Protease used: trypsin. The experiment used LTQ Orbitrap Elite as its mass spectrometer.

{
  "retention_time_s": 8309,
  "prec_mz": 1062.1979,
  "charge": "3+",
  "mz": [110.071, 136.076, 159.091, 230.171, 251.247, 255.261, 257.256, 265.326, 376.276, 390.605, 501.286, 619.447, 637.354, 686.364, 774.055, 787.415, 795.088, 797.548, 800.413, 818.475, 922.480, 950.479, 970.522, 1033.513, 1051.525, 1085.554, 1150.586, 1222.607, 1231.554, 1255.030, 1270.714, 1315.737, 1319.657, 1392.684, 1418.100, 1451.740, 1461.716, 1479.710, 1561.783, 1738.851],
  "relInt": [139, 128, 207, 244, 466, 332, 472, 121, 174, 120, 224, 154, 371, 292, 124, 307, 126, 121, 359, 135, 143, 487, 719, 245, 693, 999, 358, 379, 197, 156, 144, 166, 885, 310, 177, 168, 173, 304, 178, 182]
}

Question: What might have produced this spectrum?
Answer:
1. (+229.16)-VGDGQTYTVQNSVWTPHDGLYTC(+57.02)K(+229.16), very high

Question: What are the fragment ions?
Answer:
- 376.276: y1
- 637.354: y3
- 800.413: y4
- 970.522: y6
- 1085.554: y7
- 1222.607: y8
- 1319.657: y9
- 501.286: b3
- 686.364: b5
- 787.415: b6
- 950.479: b7
- 1051.525: b8
- 1150.586: b9
- 1392.684: b11
- 1479.710: b12
- 1033.513: b8-H2O
- 1461.716: b12-H2O
- 1561.783: b13-NH3
- 922.480: a7
- 1451.740: a12
- 110.071: imm H
- 136.076: imm Y
- 159.091: imm W
- 230.171: intact tag

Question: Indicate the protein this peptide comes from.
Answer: Hemicentin (MGAL_10B052986, A0A8B6GHQ6), residues 3730 to 3753.